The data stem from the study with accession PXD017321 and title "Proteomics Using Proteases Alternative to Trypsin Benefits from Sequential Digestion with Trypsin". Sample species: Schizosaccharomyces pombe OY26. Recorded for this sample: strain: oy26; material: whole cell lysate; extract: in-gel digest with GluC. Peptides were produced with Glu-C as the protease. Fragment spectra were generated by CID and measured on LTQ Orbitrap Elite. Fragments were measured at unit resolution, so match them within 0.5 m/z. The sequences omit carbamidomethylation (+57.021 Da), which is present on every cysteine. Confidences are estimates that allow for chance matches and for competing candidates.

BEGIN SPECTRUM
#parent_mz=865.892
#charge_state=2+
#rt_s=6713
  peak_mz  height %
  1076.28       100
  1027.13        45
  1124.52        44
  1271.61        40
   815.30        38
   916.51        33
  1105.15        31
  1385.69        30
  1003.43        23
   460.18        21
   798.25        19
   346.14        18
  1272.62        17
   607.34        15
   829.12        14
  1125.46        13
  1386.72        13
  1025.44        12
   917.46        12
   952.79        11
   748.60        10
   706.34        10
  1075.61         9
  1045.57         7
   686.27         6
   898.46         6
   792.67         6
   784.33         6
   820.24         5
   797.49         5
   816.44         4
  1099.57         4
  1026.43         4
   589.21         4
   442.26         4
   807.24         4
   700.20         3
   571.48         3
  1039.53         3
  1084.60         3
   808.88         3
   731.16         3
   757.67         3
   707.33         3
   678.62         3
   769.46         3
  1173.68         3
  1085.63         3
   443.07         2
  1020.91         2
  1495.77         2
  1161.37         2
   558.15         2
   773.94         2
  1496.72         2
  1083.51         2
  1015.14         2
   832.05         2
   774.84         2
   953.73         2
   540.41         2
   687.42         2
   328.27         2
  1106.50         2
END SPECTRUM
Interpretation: DPESEQEPLVFNPTE (99%)
Mods: none
Molecular formula: C75H111N17O30
Explained intensity: 54%
Backbone bonds with an ion: 7 of 14
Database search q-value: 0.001
Protein's organism: Schizosaccharomyces pombe
Precursor neutral mass: 1729.769 Da
Annotation: b10+ (1124.52), b11+ (1271.61), b7+ (815.30), y8+ (916.51), b12+ (1385.69), y4+ (460.18), b7-NH3+ (798.25), y3+ (346.14), b11+ isotope (1272.62), y5+ (607.34), b10+ isotope (1125.46), b12+ isotope (1386.72), b9+ (1025.44), y8+ isotope (917.46), y6+ (706.34), y9+ (1045.57), b6+ (686.27), y8-H2O+ (898.46), b7+ isotope (816.44), b9+ isotope (1026.43), y5-H2O+ (589.21), y4-H2O+ (442.26), y6+ isotope (707.33), y10+ (1173.68), b5+ (558.15), b6+ isotope (687.42), b10-H2O+ (1106.50)